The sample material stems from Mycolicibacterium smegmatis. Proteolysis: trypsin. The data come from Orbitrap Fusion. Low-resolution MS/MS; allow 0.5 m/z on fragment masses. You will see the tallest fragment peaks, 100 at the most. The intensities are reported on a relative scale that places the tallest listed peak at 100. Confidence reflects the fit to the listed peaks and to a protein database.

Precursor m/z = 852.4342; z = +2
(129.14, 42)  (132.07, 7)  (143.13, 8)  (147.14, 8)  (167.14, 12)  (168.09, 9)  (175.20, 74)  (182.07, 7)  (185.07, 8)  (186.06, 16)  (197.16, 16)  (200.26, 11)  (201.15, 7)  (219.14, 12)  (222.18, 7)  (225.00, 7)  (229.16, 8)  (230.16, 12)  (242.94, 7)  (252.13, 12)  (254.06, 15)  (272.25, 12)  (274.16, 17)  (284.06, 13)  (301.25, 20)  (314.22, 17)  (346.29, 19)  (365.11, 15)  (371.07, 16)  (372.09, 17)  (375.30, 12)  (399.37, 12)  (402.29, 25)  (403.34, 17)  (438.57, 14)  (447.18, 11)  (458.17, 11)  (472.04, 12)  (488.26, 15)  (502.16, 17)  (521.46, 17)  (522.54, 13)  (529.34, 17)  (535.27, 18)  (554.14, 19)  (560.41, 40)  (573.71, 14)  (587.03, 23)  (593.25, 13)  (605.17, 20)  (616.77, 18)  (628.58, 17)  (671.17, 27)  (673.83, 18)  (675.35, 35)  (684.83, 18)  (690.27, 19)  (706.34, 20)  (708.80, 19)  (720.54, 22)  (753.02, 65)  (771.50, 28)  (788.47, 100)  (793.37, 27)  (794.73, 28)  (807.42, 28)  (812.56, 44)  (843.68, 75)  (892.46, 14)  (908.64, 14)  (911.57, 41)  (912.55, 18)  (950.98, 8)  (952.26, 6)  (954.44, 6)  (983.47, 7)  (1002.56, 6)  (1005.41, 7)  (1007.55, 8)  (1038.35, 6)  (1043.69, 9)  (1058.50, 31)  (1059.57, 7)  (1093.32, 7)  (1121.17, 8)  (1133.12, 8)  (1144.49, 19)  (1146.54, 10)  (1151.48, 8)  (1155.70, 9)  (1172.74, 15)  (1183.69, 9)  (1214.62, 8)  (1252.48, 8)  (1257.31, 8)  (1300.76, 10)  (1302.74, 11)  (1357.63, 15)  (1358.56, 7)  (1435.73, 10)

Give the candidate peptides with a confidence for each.
  KAFGQNFVHDANTVR, probability 99%

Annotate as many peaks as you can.
- y14^2, 788.47
- prec-H2O^2, 843.68
- y1, 175.20
- y13^2, 753.02
- y7, 812.56
- y8, 911.57
- y5, 560.41
- y6, 675.35
- y9, 1058.50
- b7, 793.37
- y10^2, 587.03
- b10, 1144.49
- y8+i, 912.55
- y2, 274.16
- y10, 1172.74
- y12, 1357.63
- b8, 892.46
- y3, 375.30
- b2, 200.26
- y11, 1300.76
- y12+i, 1358.56
- y9+i, 1059.57
- b2-H2O, 182.07